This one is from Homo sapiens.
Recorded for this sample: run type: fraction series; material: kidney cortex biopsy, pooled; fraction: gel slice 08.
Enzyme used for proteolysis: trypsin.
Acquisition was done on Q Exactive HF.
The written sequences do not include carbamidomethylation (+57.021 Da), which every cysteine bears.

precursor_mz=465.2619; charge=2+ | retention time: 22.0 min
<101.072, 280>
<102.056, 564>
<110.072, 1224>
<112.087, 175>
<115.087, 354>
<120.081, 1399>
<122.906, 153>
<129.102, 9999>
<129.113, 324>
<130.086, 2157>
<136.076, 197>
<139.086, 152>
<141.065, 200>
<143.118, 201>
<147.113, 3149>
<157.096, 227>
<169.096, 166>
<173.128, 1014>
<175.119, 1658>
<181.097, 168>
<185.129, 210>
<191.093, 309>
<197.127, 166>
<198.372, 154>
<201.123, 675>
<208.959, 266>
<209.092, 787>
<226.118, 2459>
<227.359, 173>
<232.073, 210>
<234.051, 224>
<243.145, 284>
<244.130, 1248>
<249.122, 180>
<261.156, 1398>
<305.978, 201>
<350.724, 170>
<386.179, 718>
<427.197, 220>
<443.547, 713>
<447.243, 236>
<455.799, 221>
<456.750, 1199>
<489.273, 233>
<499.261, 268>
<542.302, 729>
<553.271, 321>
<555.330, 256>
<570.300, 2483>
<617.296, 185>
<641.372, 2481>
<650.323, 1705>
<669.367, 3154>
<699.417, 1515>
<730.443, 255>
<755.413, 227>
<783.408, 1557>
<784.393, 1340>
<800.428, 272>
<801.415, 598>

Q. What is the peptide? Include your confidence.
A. NDRLAVNK, 0.98

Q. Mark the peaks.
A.
- 112.087: imm. R-NH3
- 129.102: y1-H2O
- 129.113: imm. R
- 130.086: y1-NH3
- 147.113: y1
- 243.145: y2-H2O
- 244.130: y2-NH3
- 261.156: y2
- 350.724: y6++
- 386.179: b3
- 456.750: parent-NH3++
- 499.261: b4
- 542.302: a5
- 553.271: b5-NH3
- 570.300: b5
- 641.372: a6
- 669.367: b6
- 755.413: a7
- 783.408: b7

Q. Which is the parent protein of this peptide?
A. Coatomer subunit gamma-1 (COPG1, Q9Y678), residues 206 to 213.

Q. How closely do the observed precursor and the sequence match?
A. Against the calculated m/z of 465.2618, the error is +0.2 ppm.